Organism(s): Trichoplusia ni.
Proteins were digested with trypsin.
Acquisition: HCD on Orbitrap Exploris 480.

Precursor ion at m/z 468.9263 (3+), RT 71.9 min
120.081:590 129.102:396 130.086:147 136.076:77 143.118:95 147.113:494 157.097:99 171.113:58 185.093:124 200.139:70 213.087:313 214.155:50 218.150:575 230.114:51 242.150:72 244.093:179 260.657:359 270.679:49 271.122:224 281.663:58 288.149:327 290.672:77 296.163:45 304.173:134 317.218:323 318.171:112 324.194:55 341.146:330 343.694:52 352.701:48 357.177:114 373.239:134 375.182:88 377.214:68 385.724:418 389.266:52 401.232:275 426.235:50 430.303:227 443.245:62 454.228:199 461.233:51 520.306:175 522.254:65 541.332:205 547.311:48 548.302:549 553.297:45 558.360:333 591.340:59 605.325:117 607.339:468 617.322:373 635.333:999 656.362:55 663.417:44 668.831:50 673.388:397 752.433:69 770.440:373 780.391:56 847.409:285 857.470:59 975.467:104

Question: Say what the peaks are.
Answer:
- y1 +K, 147.113
- y2 +A, 218.150
- y3 +V, 317.218
- y4 +I, 430.303
- y5 +Q, 558.360
- y6 +D, 673.388
- y7 +P, 770.440
- y7(2+), 385.724
- y8 +S, 857.470
- b2 +MR, 288.149
- b3 +I, 401.232
- b4 +F, 548.302
- b5 +S, 635.333
- b5(2+), 318.171
- b7 +PD, 847.409
- b8 +Q, 975.467
- y1-H2O, 129.102
- y1-NH3, 130.086
- y2-H2O, 200.139
- y5-NH3, 541.332
- y6-NH3, 656.362
- y7-H2O, 752.433
- y7-NH3(2+), 377.214
- b2-NH3, 271.122
- b5-H2O, 617.322
- a3, 373.239
- a4, 520.306
- a5, 607.339
- internal-VA-CO, 143.118
- internal-SP-CO, 157.097
- internal-VA, 171.113
- internal-SP, 185.093
- internal-PD, 213.087
- internal-QI-CO, 214.155
- internal-QI, 242.150
- internal-DQ, 244.093
- internal-PDQ, 341.146
- internal-DQI, 357.177
- internal-PDQI, 454.228
- internal-PDQIV, 553.297
- imm. F, 120.081

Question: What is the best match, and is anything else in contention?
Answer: MRIFSPDQIVAK
Confidence in the match: almost certain

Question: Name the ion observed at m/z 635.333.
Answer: Identity of m/z 635.333: b5 - the first 5 residues (MRIFS), charge 1+.